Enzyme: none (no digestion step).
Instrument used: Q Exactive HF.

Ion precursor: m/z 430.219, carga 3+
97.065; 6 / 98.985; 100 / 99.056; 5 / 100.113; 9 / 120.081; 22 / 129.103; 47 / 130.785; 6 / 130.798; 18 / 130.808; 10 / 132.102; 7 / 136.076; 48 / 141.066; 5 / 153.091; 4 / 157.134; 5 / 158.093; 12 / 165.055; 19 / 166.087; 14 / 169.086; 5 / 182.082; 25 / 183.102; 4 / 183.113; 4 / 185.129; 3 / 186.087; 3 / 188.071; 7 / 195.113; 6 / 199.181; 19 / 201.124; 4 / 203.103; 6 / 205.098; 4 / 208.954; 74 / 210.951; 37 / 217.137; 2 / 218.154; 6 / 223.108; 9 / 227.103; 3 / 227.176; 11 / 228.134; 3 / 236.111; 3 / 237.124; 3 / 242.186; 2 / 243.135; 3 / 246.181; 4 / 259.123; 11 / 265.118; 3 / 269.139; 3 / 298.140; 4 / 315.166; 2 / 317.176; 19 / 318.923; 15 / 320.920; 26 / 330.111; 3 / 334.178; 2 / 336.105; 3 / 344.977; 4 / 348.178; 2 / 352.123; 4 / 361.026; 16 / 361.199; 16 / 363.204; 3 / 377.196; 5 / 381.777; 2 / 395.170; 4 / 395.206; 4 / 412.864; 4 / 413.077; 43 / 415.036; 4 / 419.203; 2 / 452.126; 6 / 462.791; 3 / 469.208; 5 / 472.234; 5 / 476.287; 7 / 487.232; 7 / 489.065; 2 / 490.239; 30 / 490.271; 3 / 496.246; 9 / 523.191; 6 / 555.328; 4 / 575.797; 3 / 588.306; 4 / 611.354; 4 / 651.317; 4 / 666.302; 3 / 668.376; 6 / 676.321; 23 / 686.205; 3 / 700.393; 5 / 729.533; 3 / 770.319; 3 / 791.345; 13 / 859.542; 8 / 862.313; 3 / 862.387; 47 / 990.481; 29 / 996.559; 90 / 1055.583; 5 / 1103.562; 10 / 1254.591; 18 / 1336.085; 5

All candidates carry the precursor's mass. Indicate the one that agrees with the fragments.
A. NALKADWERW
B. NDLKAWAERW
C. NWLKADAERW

NALKADWERW, candidate A. Matching the b and y ions to the spectrum gives 9 for A, 3 for B and 3 for C.

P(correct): 0.99
Fragment matches: 205.098 = y1 +W, 361.199 = y2 +R, 490.239 = y3 +E, 676.321 = y4 +W, 791.345 = y5 +D, 862.387 = y6 +A, 990.481 = y7 +K, 1103.562 = y8 +L, 186.087 = b2 +NA, 472.234 = y3-18, 487.232 = y7-17^2+, 158.093 = a2